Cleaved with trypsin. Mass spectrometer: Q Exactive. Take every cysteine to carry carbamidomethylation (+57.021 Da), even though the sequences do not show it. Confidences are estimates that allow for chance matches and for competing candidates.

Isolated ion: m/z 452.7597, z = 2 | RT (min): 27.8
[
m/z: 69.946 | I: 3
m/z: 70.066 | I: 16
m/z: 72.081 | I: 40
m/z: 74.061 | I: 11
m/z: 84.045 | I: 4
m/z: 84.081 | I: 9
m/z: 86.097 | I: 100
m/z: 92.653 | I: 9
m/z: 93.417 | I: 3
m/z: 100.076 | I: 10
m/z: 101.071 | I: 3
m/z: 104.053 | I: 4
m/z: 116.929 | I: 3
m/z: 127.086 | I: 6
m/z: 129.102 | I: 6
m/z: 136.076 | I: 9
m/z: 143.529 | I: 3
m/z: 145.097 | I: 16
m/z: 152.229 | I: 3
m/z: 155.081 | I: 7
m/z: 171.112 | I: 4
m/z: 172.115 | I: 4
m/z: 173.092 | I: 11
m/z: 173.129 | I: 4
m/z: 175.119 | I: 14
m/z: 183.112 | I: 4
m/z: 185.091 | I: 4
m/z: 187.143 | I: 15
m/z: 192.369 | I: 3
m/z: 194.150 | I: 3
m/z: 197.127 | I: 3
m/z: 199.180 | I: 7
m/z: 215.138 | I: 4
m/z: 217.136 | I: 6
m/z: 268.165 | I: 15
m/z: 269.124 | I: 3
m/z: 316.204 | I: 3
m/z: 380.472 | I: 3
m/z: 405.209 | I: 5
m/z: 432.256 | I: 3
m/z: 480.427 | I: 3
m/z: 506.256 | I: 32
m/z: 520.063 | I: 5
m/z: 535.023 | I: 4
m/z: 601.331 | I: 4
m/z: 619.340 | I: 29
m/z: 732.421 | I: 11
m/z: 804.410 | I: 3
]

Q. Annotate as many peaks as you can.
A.
  175.119 y1 +R
  405.209 y3 +TE
  506.256 y4 +T
  619.340 y5 +L
  732.421 y6 +I
  173.092 b2 +AT
  601.331 y5-H2O
  155.081 b2-H2O
  268.165 b3-H2O
  145.097 a2
  187.143 int TI-CO
  197.127 int TI-H2O
  215.138 int TI
  74.061 immonium T
  84.045 immonium E-H2O
  86.097 immonium L/I

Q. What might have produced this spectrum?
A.
1) ATILTTER: 0.99

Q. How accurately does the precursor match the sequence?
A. Using the theoretical m/z of 452.7585, one obtains an error of +2.5 ppm.

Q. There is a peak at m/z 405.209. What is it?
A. m/z 405.209 is y3: the last 3 residues (TER), charge 1+.

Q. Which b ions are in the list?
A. b2.

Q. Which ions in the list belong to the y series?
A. y1, y3, y4, y5 and y6.